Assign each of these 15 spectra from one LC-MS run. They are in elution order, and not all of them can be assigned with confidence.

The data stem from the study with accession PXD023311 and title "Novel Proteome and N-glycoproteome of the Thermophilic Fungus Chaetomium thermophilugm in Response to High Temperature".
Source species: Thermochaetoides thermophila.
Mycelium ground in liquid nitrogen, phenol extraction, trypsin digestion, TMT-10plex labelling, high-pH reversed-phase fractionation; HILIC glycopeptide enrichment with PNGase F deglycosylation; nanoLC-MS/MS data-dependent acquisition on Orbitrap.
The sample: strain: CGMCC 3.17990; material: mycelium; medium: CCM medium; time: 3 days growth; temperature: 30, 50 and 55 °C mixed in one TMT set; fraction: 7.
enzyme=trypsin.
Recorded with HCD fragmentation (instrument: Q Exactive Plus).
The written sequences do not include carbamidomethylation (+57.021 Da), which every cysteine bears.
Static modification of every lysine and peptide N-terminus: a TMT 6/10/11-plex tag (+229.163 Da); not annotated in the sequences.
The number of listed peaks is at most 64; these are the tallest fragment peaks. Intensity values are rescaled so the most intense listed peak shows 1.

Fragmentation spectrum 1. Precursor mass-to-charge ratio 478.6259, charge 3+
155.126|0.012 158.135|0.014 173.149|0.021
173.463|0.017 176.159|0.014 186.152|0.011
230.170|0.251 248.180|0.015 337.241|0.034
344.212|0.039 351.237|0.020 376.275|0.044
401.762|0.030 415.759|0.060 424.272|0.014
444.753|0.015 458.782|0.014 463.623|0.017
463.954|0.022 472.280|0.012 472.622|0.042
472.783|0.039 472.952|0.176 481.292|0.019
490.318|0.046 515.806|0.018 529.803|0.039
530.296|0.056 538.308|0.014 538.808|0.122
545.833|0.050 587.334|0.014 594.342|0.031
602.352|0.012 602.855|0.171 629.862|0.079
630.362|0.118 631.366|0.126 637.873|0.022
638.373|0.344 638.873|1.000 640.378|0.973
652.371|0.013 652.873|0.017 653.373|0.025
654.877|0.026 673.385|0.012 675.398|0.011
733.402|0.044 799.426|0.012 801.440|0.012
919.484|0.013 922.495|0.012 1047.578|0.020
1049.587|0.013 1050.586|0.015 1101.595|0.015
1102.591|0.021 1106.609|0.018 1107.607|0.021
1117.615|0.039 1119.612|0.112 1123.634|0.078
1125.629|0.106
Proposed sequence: no peptide assigned

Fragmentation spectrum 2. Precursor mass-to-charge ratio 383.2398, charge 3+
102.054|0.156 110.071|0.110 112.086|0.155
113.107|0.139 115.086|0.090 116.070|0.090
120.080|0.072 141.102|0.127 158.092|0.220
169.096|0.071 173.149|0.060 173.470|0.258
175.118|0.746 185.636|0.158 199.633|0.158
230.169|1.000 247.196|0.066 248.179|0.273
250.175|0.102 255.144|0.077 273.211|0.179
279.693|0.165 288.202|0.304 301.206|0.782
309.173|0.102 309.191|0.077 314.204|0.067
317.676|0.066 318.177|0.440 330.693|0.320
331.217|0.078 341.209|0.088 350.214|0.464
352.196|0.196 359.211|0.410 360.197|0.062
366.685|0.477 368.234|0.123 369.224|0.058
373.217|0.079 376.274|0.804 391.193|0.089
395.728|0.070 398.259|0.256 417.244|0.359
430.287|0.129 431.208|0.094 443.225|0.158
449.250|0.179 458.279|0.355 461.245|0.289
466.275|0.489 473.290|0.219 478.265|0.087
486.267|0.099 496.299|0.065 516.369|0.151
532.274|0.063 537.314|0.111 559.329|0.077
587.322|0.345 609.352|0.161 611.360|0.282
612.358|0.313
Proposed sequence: no peptide assigned

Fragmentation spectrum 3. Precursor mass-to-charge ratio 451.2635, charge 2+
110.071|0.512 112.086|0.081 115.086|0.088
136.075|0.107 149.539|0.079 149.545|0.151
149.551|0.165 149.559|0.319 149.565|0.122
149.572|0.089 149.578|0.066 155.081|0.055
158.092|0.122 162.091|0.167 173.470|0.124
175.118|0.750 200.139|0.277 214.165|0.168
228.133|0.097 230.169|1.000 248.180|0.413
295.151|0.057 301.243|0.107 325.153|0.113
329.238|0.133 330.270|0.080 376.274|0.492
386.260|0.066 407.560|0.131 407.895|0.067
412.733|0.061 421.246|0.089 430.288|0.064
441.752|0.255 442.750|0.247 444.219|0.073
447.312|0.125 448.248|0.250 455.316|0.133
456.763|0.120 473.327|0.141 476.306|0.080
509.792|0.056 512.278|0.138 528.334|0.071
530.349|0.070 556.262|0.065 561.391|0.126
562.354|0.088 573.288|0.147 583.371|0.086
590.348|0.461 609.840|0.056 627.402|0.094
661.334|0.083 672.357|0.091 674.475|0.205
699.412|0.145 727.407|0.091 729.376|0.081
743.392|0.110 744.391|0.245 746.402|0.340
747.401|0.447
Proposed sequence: unidentified

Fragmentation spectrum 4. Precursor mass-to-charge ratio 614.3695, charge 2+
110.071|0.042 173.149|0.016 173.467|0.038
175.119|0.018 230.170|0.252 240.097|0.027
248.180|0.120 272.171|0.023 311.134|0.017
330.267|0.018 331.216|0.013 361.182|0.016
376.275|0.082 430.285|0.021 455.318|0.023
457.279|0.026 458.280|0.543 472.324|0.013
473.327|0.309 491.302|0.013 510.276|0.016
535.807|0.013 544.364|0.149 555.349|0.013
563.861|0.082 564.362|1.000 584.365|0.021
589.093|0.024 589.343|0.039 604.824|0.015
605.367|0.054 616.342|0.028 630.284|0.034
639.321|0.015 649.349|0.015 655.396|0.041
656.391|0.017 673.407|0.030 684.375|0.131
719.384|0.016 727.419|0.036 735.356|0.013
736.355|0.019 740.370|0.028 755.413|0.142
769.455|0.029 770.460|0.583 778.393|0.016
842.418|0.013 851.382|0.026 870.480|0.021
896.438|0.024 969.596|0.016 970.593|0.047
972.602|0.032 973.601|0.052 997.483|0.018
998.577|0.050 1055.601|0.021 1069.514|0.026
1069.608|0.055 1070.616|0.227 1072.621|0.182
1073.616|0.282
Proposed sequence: unknown

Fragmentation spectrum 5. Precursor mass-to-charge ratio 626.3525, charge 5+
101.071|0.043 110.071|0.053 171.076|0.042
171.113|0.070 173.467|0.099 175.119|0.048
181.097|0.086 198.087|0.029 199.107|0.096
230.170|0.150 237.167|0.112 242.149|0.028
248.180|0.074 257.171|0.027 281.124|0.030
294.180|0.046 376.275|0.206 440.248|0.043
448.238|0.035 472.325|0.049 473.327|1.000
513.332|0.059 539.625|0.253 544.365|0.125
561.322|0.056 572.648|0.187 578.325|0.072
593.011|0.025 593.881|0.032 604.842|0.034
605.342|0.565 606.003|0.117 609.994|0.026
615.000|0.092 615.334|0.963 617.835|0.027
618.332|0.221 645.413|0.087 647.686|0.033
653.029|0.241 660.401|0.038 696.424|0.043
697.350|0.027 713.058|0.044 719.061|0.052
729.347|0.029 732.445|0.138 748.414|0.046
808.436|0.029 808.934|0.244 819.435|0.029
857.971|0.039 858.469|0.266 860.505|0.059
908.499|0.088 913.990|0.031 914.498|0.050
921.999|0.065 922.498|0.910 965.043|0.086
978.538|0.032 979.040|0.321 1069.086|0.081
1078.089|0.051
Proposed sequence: KEETRPSTNDVQIPTIQSTAPK (confidence 90%)
Peaks accounted for: 101.071 (immonium Q), 171.113 (int. PT-CO), 181.097 (int. PT-H2O), 199.107 (int. PT), 230.170 (intact tag), 237.167 (y2++), 242.149 (int. QI), 376.275 (y1), 440.248 (int. QIPT), 473.327 (y2), 539.625 (b10+++), 544.365 (y3), 572.648 (b11+++), 615.334 (b12+++), 645.413 (y4), 653.029 (b13+++), 719.061 (b15+++), 732.445 (y5), 808.934 (b10++), 858.469 (b11++), 860.505 (y6), 913.990 (b12-NH3++), 914.498 (b12-NH3++ isotope), 922.498 (b12++), 979.040 (b13++), 1069.086 (b15-H2O++), 1078.089 (b15++)

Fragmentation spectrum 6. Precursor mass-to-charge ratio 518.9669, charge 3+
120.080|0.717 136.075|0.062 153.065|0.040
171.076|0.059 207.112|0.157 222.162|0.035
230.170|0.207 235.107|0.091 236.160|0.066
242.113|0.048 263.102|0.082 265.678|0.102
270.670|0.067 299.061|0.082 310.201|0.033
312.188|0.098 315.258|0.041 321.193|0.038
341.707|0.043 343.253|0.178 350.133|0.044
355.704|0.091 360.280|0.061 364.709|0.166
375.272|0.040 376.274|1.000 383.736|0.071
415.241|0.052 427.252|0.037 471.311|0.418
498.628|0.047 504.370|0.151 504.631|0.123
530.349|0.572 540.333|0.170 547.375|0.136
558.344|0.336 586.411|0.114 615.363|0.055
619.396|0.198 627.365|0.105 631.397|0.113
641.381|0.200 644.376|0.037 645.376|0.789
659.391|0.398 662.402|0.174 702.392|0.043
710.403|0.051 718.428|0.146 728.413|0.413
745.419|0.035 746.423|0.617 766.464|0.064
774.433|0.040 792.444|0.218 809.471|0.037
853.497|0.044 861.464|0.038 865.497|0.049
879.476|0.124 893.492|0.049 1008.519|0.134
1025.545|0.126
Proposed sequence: LSQSGSRPGAPLR (confidence 35%)
Peaks accounted for: 230.170 (intact tag), 315.258 (a1), 343.253 (b1), 383.736 (y7++), 427.252 (y8++), 530.349 (a3), 540.333 (b3-H2O), 558.344 (b3), 627.365 (b4-H2O), 645.376 (b4), 702.392 (b5), 766.464 (y7), 853.497 (y8), 893.492 (y9-NH3), 1025.545 (b8-NH3)

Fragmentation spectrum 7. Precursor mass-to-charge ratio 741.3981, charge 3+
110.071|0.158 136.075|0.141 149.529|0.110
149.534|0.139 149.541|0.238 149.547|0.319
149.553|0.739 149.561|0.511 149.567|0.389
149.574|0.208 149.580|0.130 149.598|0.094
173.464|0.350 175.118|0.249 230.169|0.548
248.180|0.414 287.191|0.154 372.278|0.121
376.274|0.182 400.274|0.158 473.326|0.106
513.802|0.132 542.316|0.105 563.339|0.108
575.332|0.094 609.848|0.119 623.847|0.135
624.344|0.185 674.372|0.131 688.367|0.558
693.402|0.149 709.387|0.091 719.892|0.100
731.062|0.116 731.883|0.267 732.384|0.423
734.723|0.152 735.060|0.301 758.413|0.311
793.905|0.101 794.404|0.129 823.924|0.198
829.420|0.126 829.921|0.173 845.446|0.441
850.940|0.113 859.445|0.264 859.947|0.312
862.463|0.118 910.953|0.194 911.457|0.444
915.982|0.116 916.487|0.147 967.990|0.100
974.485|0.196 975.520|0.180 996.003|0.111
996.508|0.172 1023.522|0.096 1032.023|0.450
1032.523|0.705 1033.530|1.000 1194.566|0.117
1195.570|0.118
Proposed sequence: not identified

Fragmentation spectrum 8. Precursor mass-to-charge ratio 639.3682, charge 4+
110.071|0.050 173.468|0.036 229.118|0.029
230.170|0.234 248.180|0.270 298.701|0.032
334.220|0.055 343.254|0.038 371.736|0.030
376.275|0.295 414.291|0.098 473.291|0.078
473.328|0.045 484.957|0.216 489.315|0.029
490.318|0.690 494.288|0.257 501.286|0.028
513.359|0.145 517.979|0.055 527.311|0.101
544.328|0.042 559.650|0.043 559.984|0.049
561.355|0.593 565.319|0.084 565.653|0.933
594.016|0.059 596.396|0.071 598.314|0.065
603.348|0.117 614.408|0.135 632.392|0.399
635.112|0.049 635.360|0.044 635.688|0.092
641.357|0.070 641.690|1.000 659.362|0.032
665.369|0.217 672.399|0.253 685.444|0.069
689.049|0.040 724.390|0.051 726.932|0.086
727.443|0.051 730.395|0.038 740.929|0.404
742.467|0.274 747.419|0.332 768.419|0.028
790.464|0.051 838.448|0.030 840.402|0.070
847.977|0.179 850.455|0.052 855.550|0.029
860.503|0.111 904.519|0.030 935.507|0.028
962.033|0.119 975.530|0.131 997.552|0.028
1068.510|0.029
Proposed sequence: IAKVDDEHARITDANAK (confidence 75%)
Peaks accounted for: 110.071 (immonium H), 230.170 (intact tag), 343.254 (b1), 376.275 (y1), 414.291 (b2), 544.328 (y3-NH3), 561.355 (y3), 603.348 (b12+++), 632.392 (y4), 635.112 (prec-NH3++++), 635.360 (prec-NH3++++ isotope), 641.690 (b13+++), 665.369 (b14+++), 730.395 (y5-NH3), 747.419 (y5), 904.519 (b12++), 962.033 (b13++), 997.552 (b14++)

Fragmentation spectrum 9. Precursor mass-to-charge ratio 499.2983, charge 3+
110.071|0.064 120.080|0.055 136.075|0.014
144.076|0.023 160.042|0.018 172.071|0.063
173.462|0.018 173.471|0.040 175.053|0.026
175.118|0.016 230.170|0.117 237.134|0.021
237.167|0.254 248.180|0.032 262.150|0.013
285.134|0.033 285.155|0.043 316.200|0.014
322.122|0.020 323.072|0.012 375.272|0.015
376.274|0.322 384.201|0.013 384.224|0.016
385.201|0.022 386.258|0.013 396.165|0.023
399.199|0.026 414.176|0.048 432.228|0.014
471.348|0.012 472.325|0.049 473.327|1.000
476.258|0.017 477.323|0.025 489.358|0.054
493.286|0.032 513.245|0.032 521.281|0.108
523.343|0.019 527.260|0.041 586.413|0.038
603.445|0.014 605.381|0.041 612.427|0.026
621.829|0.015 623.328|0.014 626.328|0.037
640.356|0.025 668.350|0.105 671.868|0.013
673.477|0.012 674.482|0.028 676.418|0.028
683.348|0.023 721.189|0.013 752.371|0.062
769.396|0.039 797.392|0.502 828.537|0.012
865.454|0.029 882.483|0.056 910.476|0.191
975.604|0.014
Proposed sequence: no reliable match

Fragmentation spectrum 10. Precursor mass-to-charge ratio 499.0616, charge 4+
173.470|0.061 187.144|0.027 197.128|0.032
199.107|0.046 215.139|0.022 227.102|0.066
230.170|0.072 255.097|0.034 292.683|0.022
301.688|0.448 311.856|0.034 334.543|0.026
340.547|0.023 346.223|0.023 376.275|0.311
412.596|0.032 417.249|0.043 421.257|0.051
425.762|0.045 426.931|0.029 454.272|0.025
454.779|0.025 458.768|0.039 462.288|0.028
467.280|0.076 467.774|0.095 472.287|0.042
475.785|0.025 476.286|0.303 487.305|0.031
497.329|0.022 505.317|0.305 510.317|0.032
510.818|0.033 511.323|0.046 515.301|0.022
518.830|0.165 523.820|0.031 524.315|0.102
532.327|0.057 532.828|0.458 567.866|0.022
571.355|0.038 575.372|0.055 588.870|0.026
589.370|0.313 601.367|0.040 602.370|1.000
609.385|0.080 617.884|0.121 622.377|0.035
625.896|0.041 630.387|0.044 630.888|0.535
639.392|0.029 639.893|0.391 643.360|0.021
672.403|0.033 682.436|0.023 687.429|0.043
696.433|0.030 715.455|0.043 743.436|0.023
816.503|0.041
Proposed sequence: none found

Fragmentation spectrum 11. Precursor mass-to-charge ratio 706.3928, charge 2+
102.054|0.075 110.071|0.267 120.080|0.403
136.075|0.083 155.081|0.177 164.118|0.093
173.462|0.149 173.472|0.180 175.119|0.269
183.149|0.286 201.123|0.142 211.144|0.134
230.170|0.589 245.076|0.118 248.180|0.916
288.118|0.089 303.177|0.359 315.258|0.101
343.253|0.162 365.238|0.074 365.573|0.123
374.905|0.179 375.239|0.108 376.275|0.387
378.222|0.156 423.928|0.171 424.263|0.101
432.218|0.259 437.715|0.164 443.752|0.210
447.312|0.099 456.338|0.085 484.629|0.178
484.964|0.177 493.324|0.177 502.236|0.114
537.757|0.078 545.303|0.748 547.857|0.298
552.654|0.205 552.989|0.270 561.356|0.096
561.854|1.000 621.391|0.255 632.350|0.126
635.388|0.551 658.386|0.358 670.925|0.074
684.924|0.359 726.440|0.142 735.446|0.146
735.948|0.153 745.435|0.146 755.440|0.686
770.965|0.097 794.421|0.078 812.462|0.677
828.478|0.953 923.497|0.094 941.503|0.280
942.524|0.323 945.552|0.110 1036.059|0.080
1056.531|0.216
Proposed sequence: no peptide assigned

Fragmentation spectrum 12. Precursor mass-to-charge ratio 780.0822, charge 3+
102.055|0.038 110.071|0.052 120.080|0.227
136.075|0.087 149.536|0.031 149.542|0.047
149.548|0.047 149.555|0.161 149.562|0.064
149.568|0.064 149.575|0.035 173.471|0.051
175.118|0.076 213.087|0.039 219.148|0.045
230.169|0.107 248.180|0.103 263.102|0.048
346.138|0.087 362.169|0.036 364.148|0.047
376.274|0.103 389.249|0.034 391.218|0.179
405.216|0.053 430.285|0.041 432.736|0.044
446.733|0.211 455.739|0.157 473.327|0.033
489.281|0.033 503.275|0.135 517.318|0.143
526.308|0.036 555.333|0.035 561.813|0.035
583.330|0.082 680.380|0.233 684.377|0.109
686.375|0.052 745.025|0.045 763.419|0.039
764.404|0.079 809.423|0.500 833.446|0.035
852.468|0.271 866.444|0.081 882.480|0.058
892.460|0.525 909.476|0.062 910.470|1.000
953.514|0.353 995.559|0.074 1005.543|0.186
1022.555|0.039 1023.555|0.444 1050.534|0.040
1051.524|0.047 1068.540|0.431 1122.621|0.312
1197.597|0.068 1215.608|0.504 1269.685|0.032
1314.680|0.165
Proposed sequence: unidentified

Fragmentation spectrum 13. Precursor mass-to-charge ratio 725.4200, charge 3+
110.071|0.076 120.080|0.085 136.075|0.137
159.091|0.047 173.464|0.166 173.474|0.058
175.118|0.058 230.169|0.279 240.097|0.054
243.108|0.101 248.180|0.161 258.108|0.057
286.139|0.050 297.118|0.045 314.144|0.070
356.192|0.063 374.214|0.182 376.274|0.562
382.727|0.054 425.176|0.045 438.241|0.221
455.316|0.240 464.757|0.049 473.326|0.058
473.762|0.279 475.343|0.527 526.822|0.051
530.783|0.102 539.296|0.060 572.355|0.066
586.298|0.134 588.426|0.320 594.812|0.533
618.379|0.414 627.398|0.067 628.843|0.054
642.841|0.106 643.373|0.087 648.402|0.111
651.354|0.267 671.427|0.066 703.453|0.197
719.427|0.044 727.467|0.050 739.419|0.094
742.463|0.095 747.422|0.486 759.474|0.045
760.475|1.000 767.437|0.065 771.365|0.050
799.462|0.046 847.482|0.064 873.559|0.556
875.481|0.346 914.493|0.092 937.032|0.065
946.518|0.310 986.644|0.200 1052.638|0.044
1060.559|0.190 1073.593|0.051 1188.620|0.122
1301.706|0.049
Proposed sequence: unidentified

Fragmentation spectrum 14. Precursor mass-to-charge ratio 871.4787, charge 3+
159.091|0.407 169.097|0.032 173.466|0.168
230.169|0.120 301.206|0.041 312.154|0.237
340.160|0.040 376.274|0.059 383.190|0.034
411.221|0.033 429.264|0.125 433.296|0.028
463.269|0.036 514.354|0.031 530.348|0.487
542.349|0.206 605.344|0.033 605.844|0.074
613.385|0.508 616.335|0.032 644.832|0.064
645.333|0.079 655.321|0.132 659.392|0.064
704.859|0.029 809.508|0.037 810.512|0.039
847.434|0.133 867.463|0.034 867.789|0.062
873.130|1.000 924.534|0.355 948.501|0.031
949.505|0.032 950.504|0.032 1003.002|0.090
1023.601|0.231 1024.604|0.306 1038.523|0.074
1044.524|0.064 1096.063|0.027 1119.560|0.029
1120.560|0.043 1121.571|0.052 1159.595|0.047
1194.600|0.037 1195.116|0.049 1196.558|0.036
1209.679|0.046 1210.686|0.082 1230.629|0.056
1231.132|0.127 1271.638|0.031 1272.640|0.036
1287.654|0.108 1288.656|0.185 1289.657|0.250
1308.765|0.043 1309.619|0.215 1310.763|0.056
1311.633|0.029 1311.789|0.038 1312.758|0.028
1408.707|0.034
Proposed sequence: no confident match

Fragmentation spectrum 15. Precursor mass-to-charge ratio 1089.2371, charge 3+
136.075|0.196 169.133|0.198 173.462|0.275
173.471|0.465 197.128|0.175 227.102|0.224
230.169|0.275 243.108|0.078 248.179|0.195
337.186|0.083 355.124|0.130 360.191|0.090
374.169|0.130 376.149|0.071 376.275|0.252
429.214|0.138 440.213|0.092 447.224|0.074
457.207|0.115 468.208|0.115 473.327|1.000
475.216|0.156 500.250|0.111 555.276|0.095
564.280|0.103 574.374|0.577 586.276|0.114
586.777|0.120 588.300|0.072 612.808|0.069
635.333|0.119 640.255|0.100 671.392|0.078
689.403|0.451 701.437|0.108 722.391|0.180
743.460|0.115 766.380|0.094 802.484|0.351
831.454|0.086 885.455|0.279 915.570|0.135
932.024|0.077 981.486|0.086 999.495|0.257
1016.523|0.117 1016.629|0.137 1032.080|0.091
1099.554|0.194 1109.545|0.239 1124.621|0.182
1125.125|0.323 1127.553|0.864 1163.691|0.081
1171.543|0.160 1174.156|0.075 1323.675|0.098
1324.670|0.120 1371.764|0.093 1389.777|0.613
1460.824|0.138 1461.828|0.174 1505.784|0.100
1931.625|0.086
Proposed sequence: none found